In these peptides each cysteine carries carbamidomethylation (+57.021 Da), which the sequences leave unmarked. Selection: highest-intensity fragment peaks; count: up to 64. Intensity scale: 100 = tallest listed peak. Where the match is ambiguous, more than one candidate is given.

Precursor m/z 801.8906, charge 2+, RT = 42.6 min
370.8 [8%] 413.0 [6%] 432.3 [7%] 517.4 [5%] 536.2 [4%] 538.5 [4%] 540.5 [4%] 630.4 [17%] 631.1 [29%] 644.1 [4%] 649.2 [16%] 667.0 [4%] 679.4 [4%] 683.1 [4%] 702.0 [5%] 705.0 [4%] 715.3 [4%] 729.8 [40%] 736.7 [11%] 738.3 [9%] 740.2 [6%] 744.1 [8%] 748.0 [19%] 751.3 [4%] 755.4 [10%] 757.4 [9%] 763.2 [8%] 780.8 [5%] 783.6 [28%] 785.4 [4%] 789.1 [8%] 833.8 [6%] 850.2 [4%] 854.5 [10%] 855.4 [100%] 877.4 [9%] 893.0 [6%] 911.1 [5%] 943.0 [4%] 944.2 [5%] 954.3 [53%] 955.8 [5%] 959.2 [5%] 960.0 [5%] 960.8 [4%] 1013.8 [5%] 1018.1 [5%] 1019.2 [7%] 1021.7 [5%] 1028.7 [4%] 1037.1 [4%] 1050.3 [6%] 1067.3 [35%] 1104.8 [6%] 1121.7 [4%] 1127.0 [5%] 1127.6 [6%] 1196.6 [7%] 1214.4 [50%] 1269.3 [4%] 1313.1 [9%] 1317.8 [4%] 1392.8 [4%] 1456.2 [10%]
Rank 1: ECVFLVDTYDTLK (confidence 0.99)
Modified residues: only the fixed ones
Monoisotopic mass: 1601.7647 Da
Share of listed intensity explained: 48%
Bond coverage: 6 of 12
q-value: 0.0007
Organism: Trichococcus patagoniensis
Marked peaks:
370.8 [8%] [unassigned] 413.0 [6%] [unassigned] 432.3 [7%] [unassigned] 517.4 [5%] [unassigned] 536.2 [4%] [b(4)] 538.5 [4%] [unassigned] 540.5 [4%] [unassigned] 630.4 [17%] [unassigned] 631.1 [29%] [b(5)-H2O] 644.1 [4%] [unassigned] 649.2 [16%] [b(5)] 667.0 [4%] [unassigned] 679.4 [4%] [unassigned] 683.1 [4%] [unassigned] 702.0 [5%] [unassigned] 705.0 [4%] [unassigned] 715.3 [4%] [unassigned] 729.8 [40%] [unassigned] 736.7 [11%] [unassigned] 738.3 [9%] [unassigned] 740.2 [6%] [y(6)] 744.1 [8%] [unassigned] 748.0 [19%] [b(6)] 751.3 [4%] [unassigned] 755.4 [10%] [unassigned] 757.4 [9%] [unassigned] 763.2 [8%] [unassigned] 780.8 [5%] [unassigned] 783.6 [28%] [unassigned] 785.4 [4%] [unassigned] 789.1 [8%] [unassigned] 833.8 [6%] [unassigned] 850.2 [4%] [unassigned] 854.5 [10%] [unassigned] 855.4 [100%] [y(7)] 877.4 [9%] [unassigned] 893.0 [6%] [unassigned] 911.1 [5%] [unassigned] 943.0 [4%] [unassigned] 944.2 [5%] [unassigned] 954.3 [53%] [y(8)] 955.8 [5%] [unassigned] 959.2 [5%] [unassigned] 960.0 [5%] [unassigned] 960.8 [4%] [unassigned] 1013.8 [5%] [unassigned] 1018.1 [5%] [unassigned] 1019.2 [7%] [unassigned] 1021.7 [5%] [unassigned] 1028.7 [4%] [unassigned] 1037.1 [4%] [unassigned] 1050.3 [6%] [y(9)-NH3] 1067.3 [35%] [y(9)] 1104.8 [6%] [unassigned] 1121.7 [4%] [unassigned] 1127.0 [5%] [unassigned] 1127.6 [6%] [unassigned] 1196.6 [7%] [y(10)-H2O] 1214.4 [50%] [y(10)] 1269.3 [4%] [unassigned] 1313.1 [9%] [unassigned] 1317.8 [4%] [unassigned] 1392.8 [4%] [unassigned] 1456.2 [10%] [b(12)]

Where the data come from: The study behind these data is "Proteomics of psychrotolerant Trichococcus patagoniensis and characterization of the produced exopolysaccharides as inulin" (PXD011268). The sample under study is from Trichococcus patagoniensis. Peptides were produced with trypsin as the protease. Instrument: LTQ Orbitrap; fragmentation: CID. Fragment masses are of low resolution, good to about 0.5 m/z.